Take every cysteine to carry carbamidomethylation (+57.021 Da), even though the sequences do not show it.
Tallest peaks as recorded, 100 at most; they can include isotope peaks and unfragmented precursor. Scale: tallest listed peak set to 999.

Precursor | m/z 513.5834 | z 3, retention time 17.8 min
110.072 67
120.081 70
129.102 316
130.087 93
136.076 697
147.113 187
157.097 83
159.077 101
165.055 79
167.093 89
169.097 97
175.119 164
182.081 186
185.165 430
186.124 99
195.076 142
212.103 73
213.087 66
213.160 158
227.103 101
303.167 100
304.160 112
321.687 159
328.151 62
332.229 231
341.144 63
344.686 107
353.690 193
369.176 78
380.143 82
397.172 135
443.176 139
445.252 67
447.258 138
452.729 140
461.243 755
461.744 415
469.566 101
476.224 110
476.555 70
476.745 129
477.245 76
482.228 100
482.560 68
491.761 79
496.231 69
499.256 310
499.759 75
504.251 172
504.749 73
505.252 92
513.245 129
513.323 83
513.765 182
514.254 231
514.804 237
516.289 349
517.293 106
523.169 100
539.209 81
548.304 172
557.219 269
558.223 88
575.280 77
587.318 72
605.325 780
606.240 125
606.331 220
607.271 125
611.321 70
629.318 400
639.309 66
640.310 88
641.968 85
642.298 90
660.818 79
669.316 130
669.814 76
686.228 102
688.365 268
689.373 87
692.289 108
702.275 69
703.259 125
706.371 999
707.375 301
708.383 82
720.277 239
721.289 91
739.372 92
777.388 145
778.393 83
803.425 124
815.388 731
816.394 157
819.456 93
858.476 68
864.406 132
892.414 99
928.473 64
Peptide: NPETDYLTGTDGKK (confident, 98%)
Chemical formula: C65H103N17O26; Monoisotopic mass: 1537.7260 Da; Error: +1.5 ppm; Bonds covered: 10 of 13; Source protein: Aconitate hydratase, mitochondrial (ACO2, Q99798); Taxon: Homo sapiens; Neutral mass: 1537.728 Da
Peak identities:
129.102: y1-H2O
130.087: y1-NH3
136.076: imm. Y
147.113: y1
195.076: b2-NH3
212.103: b2
303.167: y6++
328.151: int(PET)
332.229: y3
341.144: b3
344.686: y7-H2O++
353.690: y7++
380.143: int(TDY)
443.176: int(PETD)
447.258: y4
491.761: y9++
539.209: b5-H2O
548.304: y5
557.219: b5
558.223: b5 isotope
587.318: y6-H2O
605.325: y6
606.240: int(PETDY)
606.331: y6 isotope
688.365: y7-H2O
689.373: y7-H2O isotope
692.289: a6
702.275: b6-H2O
703.259: b6-NH3
706.371: y7
707.375: y7 isotope
708.383: y7 2nd isotope
720.277: b6
819.456: y8

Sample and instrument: Species: Homo sapiens. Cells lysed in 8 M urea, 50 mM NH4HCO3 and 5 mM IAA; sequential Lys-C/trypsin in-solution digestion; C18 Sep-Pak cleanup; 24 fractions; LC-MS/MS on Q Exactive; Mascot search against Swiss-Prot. Recorded for this sample: run type: fraction series; strain: Hep3B; material: cells; health: hepatocellular carcinoma; method: Q Exactive, data-dependent LC-MS/MS; fraction: fraction 18. Fragmentation was carried out by HCD.